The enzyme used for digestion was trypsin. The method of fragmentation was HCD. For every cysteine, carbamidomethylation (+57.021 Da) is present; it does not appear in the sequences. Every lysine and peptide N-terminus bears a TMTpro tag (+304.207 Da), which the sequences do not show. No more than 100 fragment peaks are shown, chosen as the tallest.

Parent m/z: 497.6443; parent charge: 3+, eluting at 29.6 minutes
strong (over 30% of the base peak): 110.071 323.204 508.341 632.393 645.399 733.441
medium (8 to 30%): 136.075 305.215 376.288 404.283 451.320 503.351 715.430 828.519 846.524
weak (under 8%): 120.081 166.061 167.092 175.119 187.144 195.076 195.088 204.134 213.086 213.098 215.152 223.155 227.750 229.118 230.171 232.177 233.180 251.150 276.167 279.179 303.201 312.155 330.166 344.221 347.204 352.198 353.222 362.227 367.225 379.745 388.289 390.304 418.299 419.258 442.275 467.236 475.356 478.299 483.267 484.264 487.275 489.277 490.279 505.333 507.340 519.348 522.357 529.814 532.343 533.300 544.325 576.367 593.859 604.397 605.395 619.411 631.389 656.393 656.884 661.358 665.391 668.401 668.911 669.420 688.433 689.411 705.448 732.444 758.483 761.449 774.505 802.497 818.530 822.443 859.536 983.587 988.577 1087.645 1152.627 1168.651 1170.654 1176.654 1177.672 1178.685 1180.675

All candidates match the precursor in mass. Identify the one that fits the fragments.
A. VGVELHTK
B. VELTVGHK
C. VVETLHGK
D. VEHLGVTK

Answer: C (VVETLHGK). b and y ions matched: 6 for A, 7 for B, 16 for C and 4 for D.

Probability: 99%
Peaks accounted for:
110.07,H immonium
167.09,HG-28 internal
195.09,HG internal
223.16,LH-28 internal
229.12,VE internal
251.15,LH internal
305.22,cleaved tag
312.16,VET-18 internal
323.20,y3^2+
330.17,VET internal
352.20,TLH internal
376.29,a1
379.75,y4^2+
404.28,b1
451.32,y1
475.36,a2
503.35,b2
508.34,y2
544.33,y7^2+
604.40,a3
632.39,b3
645.40,y3
705.45,a4
715.43,b4-18
733.44,b4
758.48,y4
818.53,a5
828.52,b5-18
846.52,b5
859.54,y5
983.59,b6
988.58,y6
1087.65,y7